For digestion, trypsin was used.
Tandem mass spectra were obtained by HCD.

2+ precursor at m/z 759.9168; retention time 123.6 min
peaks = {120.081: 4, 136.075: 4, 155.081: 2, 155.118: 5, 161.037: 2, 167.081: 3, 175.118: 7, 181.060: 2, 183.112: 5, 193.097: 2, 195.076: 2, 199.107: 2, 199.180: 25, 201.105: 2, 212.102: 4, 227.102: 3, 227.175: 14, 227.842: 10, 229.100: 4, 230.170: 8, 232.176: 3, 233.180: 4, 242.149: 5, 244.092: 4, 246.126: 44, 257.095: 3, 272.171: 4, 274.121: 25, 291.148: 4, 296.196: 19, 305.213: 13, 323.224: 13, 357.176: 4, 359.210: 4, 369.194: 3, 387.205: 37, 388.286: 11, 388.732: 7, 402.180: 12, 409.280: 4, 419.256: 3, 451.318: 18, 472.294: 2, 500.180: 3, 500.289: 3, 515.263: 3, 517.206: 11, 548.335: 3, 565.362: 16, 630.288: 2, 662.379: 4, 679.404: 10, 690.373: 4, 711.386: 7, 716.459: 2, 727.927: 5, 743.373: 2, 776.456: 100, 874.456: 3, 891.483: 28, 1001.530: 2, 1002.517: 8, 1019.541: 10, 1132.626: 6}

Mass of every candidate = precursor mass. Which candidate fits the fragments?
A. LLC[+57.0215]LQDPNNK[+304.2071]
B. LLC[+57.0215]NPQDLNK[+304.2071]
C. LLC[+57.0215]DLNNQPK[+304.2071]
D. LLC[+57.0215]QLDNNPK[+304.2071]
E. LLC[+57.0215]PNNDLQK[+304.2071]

Which one? A, LLC[+57.0215]LQDPNNK[+304.2071]. Number of matched b and y ions: 11 for A, 5 for B, 4 for C, 8 for D and 4 for E.

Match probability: 99%
Explained peaks: 776.456 is y4; 246.126 is int LC[+57.0215]-CO; 387.205 is b3; 891.483 is y5; 199.180 is a2; 274.121 is int LC[+57.0215]; 451.318 is y1; 565.362 is y2; 227.175 is b2; 305.213 is tag ion; 402.180 is int C[+57.0215]LQ; 517.206 is int C[+57.0215]LQD; 679.404 is y3; 1019.541 is y6; 1002.517 is y6-NH3; 1132.626 is y7; 242.149 is int LQ; 212.102 is int PN; 357.176 is int LQD; 244.092 is int QD; 662.379 is y3-NH3; 359.210 is a3; 515.263 is int LC[+57.0215]LQ; 874.456 is y5-NH3; 548.335 is y2-NH3; 500.289 is b4; 369.194 is b3-H2O; 743.373 is b6; 472.294 is a4; 1001.530 is y6-H2O